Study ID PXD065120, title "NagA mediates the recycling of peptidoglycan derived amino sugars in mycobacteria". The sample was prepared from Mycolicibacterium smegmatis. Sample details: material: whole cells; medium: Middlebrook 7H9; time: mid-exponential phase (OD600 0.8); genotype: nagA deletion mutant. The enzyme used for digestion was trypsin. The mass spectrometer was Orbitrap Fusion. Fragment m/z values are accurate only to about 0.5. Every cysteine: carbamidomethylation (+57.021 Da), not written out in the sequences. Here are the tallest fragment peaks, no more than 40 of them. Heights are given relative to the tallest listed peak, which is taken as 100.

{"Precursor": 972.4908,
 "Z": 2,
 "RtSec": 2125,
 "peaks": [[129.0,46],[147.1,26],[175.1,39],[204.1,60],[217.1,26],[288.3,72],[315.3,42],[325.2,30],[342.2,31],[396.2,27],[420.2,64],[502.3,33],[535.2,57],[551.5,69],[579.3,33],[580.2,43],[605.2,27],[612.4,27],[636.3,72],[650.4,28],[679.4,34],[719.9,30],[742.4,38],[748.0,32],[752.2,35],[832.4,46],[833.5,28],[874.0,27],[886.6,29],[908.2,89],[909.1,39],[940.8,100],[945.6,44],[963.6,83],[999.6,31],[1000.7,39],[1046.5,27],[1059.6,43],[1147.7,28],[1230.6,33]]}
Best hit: IGATVHAM(ox)TTPLVTDSEGK
Confidence in the match: 0.99
Mods: oxidation on M8
Formula: C82H138N22O30S
Calculated monoisotopic mass: 1942.9670 Da
Precursor error: +0.0 ppm
Bond coverage: 12 of 18
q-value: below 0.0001
Source protein: Tyrosine--tRNA ligase (tyrS, A0QYR4)
Position in protein: 219-237
Organism: Mycolicibacterium smegmatis
Observed mass: 1942.967 Da
Explained peaks: 147.1 (y1 +K), 204.1 (y2 +G), 420.2 (y4 +SE), 535.2 (y5 +D), 636.3 (y6 +T), 945.6 (y9 +PLV), 1046.5 (y10 +T), 1147.7 (y11 +T), 752.2 (y14++ +HAM(ox)), 579.3 (b6), 650.4 (b7 +A), 999.6 (b10 +M(ox)TT), 605.2 (b12++ +PL), 129.0 (y1-H2O), 325.2 (b4-H2O), 963.6 (parent-H2O++)